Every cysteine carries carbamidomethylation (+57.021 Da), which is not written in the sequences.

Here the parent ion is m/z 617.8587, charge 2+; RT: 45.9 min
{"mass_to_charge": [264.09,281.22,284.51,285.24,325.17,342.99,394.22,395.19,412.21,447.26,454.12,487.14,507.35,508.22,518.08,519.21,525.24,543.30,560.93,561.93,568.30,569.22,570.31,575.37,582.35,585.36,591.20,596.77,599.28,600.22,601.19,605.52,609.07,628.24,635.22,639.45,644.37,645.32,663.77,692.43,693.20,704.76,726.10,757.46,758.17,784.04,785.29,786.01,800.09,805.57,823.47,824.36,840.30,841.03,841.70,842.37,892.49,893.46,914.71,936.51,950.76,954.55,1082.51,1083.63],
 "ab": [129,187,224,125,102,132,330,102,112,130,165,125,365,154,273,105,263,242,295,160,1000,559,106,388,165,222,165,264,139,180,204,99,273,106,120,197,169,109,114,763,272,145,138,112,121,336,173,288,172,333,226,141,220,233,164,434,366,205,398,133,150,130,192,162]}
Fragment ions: 281.22 = y2; 394.22 = y3; 507.35 = y4; 692.43 = y6; 805.57 = y7; 892.49 = y8; 543.30 = b6; 600.22 = b7; 954.55 = b10; 1082.51 = b11; 325.17 = b4-H2O; 412.21 = b5-H2O; 525.24 = b6-H2O; 582.35 = b7-H2O; 823.47 = b9-H2O; 936.51 = b10-H2O; 609.07 = precursor-H2O 2+; 395.19 = y3 iso1; 508.22 = y4 iso1; 893.46 = y8 iso1; 1083.63 = b11 iso1
Sequence: EAAASLGQILQK[Label:13C(6)]
Confidence: 99%
PTMs: a heavy SILAC label on K12 | Chemical formula: C47[13C]6H93N15O18 | Explained intensity: 35% | Bonds covered: 8 of 11 | Neutral mass: 1233.703 Da

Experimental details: Sample: Mus musculus. Sample conditions: treatment: pulsed SILAC heavy lysine diet. Digest: trypsin. Tandem mass spectra were obtained by CID. Fragment masses are of low resolution, good to about 0.5 m/z.